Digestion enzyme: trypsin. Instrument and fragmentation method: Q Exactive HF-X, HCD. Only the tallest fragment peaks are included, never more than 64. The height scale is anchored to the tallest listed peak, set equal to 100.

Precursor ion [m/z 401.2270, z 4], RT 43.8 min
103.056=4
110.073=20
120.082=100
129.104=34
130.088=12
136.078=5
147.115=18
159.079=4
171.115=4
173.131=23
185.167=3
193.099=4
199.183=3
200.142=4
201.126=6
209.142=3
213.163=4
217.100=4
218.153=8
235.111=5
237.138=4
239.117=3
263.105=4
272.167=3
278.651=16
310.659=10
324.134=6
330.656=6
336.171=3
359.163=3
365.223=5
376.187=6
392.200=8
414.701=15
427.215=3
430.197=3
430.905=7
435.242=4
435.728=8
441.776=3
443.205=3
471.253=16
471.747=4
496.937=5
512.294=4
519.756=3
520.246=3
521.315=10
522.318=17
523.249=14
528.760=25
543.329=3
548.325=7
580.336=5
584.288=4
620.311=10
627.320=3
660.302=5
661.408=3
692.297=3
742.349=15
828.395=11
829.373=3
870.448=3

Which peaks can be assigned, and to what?
y1-H2O 129.104
immonium H 110.073
y1 147.115
y8 2+ 414.701
y1-NH3 130.088
y8 828.395
y4 392.200
y12 3+ 430.905
b5 548.325
y6 2+ 330.656
y6 660.302
y14 3+ 496.937
int(PTHV) 435.242
int(PTH) 336.171
b6 661.408

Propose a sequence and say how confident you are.
LPTHVLLPAHMGGMK (confidence 0.99)
Probably co-isolated: FDAKDDFFAK, charge 3, m/z 401.87; its peaks: y2 218.153, b2 263.105, y3 365.223, y4 512.294, y5 627.320, b6 692.297, y6 742.349, y7 870.448